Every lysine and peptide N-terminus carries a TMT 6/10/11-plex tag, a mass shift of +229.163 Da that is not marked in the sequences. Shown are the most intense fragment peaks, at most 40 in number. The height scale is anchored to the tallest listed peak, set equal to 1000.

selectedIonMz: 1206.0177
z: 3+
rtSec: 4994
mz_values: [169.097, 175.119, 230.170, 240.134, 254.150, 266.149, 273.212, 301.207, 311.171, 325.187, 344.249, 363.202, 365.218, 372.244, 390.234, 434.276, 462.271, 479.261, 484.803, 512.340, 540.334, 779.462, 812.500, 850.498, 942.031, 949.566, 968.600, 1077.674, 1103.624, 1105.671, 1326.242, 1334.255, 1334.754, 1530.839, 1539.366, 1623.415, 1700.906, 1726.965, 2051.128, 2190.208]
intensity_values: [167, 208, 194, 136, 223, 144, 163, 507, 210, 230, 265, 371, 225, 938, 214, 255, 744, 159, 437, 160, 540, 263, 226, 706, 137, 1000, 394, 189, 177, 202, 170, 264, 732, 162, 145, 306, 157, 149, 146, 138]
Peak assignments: y1 = 175.12, y8 = 968.60, y8²⁺ = 484.80, y21²⁺ = 1103.62, y26²⁺ = 1334.26, b1 = 301.21, b2 = 372.24, b4 = 540.33, b7 = 779.46, b8 = 850.50, b9 = 949.57, a1 = 273.21, a2 = 344.25, a4 = 512.34, internal AP = 169.10, internal APA = 240.13, internal VPG = 254.15, internal PAP = 266.15, internal APAA = 311.17, internal AVPG = 325.19, internal PPPA = 363.20, internal AVPP = 365.22, internal PPPAV = 462.27, internal PAPAAA = 479.26, whole tag = 230.17, y26²⁺ M+1 = 1334.75
Suggested sequence: AAPAPAAAVPPPAVPGVAPVPTGVFTDIPISNIRR
Probability correct: 0.90
Mods: only the fixed ones; Formula: C164[13C]4H272N43[15N]O44; Share of listed intensity explained: 79%; Bond coverage: 9 of 34; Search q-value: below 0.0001; Measured neutral mass: 3615.031 Da

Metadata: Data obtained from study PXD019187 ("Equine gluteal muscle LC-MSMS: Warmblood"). The sample derives from Equus caballus. The sample: strain: Warmblood; material: gluteus medius muscle; mixed groups: myofibrillar myopathy and control horses in one TMT10 set; extract: RIPA buffer protein extract, tryptic peptides. Peptides were generated by digestion with trypsin. Instrument | Q Exactive HF.